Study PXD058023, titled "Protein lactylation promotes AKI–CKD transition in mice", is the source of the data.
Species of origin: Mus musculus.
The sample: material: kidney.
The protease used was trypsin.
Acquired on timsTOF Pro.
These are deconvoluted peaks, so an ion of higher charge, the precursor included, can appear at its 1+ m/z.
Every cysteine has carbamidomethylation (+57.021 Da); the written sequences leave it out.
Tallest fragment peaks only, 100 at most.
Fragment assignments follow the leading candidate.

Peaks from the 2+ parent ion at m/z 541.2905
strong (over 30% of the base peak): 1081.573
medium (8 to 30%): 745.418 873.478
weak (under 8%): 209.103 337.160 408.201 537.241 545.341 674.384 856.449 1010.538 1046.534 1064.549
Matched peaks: 209.103 b_2, 337.160 b_3, 408.201 b_4, 537.241 b_5, 545.341 y_4, 674.384 y_5, 745.418 y_6, 856.449 y_7-NH3, 873.478 y_7, 1010.538 y_8, 1081.573 prec
Top candidate: AHQAEGK(hib)VR 0.80